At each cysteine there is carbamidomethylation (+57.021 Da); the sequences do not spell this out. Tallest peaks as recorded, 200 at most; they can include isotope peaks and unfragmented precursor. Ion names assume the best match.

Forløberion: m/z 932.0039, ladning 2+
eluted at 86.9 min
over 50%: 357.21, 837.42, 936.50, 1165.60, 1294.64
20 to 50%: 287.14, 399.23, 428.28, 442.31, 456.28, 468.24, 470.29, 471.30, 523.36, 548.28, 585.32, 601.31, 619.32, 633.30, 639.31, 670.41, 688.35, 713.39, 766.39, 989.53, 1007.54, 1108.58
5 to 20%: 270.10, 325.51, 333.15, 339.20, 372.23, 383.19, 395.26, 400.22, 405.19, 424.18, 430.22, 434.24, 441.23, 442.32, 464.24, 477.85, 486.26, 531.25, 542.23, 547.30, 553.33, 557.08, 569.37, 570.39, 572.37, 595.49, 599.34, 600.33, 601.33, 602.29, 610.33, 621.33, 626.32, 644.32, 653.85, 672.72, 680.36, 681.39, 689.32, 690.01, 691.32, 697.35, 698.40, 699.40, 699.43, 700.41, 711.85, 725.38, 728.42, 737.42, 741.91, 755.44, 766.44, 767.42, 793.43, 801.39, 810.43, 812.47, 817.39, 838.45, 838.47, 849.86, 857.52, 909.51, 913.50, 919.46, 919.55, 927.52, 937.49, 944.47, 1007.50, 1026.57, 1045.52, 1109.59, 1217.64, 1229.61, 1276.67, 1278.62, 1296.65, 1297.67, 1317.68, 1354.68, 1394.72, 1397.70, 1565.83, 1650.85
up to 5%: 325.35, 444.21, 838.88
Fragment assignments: 434.24 (y3+ +TWK) | 548.28 (y4+ +N) | 619.32 (y5+ +A) | 766.39 (y6+ +F) | 837.42 (y7+ +A) | 936.50 (y8+ +V) | 1007.54 (y9+ +A) | 1108.58 (y10+ +T) | 1165.60 (y11+ +G) | 1294.64 (y12+ +E) | 697.35 (y13++ +V) | 1650.85 (y16+ +SGL) | 357.21 (b4+) | 470.29 (b5+ +L) | 569.37 (b6+ +V) | 698.40 (b7+ +E) | 755.44 (b8+ +G) | 927.52 (b10+ +TA) | 1026.57 (b11+ +V) | 531.25 (y4-NH3+) | 601.31 (y5-H2O+) | 602.29 (y5-NH3+) | 919.46 (y8-NH3+) | 989.53 (y9-H2O+) | 639.31 (y12-NH3++) | 688.35 (y13-H2O++) | 339.20 (b4-H2O+) | 737.42 (b8-H2O+) | 838.47 (b9-H2O+) | 909.51 (b10-H2O+) | 442.31 (a5+) | 670.41 (a7+) | 333.15 (FAN internal) | 937.49 (y8+ iso1) | 1109.59 (y10+ iso1)
Sequence: VISGLVEGTAVAFANTWK (confidence 99%)
PTMs: none | Calculated monoisotopic mass: 1861.9938 Da | Explained intensity: 48% | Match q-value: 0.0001 | Observed mass: 1861.993 Da

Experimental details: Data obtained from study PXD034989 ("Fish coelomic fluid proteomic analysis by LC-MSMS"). Enzymatic digestion was performed using trypsin. Spectra were acquired on timsTOF Pro.